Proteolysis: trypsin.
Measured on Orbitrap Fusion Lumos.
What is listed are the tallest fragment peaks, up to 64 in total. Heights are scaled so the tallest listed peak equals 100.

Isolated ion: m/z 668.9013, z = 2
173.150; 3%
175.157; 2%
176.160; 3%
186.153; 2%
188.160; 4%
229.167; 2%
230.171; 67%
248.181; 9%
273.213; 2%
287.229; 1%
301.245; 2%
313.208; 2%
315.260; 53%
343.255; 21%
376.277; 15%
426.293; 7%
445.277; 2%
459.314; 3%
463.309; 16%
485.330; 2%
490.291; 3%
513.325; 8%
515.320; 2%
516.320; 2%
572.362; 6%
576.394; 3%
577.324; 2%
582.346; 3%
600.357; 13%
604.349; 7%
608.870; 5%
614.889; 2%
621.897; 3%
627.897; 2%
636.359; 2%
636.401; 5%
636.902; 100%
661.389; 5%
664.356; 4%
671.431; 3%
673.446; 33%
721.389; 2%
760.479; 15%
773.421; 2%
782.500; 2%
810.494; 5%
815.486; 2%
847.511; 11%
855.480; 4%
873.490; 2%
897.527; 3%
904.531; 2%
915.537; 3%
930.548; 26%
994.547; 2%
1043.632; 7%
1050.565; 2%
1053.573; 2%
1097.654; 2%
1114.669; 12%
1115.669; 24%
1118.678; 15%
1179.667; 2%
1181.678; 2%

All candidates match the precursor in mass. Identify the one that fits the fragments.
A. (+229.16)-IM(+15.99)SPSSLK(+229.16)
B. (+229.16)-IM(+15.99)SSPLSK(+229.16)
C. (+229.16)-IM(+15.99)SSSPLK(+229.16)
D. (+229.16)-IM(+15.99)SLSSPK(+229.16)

B: (+229.16)-IM(+15.99)SSPLSK(+229.16). Looking at matched b and y ions, we get 8 for A, 11 for B, 9 for C and 7 for D.

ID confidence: confident
Annotated peaks:
mz,ion
636.902,parent-CH4SO++
230.171,cleaved tag
315.260,a_1
673.446,y_4
930.548,y_7-CH4SO
343.255,b_1
463.309,y_2
376.277,y_1
760.479,y_5
600.357,b_4-CH4SO
847.511,y_6
513.325,b_3-CH4SO
426.293,b_2-CH4SO
810.494,b_6-CH4SO
664.356,b_4
897.527,b_7-CH4SO
490.291,b_2
576.394,y_3
636.359,a_4
577.324,b_3
994.547,y_7